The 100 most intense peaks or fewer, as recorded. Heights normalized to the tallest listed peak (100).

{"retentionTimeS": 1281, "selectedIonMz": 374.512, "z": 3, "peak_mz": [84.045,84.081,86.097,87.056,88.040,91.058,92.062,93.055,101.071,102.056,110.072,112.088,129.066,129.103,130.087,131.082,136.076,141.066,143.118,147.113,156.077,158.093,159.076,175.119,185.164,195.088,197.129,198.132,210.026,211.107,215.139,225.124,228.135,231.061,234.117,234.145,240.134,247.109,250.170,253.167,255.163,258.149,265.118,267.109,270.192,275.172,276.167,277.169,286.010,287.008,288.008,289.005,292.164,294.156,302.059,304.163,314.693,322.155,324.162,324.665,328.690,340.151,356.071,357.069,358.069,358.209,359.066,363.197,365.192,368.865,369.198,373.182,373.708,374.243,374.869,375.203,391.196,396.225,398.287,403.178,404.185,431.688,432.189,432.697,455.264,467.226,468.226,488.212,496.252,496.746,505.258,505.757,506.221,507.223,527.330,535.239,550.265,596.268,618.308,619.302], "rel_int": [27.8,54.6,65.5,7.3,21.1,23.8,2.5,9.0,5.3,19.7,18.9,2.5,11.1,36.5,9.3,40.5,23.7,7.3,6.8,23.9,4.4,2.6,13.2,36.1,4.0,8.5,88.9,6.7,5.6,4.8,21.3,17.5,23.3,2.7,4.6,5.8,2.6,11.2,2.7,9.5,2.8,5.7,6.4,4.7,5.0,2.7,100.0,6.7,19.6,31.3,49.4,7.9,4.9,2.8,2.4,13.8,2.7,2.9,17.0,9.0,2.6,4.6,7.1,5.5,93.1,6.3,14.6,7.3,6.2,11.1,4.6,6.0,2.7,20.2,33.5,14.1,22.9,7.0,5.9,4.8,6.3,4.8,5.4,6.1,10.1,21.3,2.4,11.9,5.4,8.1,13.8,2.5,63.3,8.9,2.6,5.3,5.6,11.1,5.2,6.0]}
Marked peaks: 147.113 = y1 | 234.145 = y2 | 404.185 = y6 2+ | 432.697 = y7 2+ | 159.076 = b2 | 258.149 = b3 | 488.212 = b9 2+ | 129.103 = y1-H2O | 130.087 = y1-NH3 | 141.066 = b2-H2O | 240.134 = b3-H2O | 131.082 = a2 | 84.045 = imm(E-H2O) | 84.081 = imm(K-NH3) | 101.071 = imm(Q) | 102.056 = imm(E) | 110.072 = imm(H) | 136.076 = imm(Y)
Likeliest peptide: SAVGH[Oxidation]EYQSK (speculative, 30%)
Neutral mass: 1120.514 Da

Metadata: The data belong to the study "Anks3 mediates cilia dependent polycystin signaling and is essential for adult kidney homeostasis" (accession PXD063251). The sample was obtained from Mus musculus. Protease: trypsin. Spectrometer: Q Exactive Plus.